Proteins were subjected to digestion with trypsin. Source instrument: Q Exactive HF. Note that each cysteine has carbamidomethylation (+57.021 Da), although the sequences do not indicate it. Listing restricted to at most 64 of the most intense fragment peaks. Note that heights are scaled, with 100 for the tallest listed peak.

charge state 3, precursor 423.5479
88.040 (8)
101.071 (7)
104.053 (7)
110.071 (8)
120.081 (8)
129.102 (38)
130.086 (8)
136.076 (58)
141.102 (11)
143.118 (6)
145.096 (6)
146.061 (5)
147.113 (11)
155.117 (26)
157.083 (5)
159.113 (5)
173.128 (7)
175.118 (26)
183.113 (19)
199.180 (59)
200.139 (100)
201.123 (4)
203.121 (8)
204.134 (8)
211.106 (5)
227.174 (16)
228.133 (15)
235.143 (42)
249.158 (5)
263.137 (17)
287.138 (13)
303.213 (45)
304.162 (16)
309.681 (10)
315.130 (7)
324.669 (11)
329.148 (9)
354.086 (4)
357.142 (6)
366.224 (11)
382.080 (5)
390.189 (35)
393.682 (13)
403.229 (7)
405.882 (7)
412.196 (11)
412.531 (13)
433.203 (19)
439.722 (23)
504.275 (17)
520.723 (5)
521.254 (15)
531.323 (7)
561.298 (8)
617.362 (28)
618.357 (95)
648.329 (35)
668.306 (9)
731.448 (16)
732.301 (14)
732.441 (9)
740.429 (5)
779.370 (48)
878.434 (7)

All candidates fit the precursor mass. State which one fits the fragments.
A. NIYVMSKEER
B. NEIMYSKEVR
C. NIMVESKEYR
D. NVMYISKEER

A.

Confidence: confident
Assigned peaks: 175.12 y1, 304.16 y2, 433.20 y3, 561.30 y4, 648.33 y5, 324.67 y5++, 779.37 y6, 390.19 y6++, 878.43 y7, 439.72 y7++, 521.25 y8++, 228.13 b2, 287.14 y2-NH3, 211.11 b2-NH3, 200.14 a2, 104.05 Imm-M, 136.08 Imm-Y